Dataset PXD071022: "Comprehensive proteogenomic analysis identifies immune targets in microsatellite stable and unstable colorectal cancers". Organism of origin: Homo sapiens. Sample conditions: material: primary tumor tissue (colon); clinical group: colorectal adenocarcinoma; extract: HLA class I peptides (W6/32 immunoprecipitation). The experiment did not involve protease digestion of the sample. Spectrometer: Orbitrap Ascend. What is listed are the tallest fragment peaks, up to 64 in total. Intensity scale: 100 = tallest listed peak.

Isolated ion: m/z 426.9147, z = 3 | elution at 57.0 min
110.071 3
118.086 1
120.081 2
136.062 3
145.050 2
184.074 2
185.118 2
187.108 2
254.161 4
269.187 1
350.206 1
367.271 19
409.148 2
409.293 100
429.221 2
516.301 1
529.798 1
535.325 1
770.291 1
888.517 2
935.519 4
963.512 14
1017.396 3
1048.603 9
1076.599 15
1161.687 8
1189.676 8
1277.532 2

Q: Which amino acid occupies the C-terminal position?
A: Alanine, A.

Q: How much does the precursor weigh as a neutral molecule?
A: 1277.722 Da. Working: subtract the proton mass 1.00728 from the m/z, then multiply by 3.

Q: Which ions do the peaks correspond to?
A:
b9: 1076.599
b8: 963.512
a9: 1048.603
b10: 1189.676
a10: 1161.687
a8: 935.519
b2: 254.161
Imm-H: 110.071
y8: 888.517
b3-H2O++: 187.108
b9-H2O++: 529.798

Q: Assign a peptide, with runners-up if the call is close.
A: RPHSSLRELLA
P(correct): 0.99

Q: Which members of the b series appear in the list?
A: b2, b8, b9 and b10.

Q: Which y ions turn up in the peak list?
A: y8.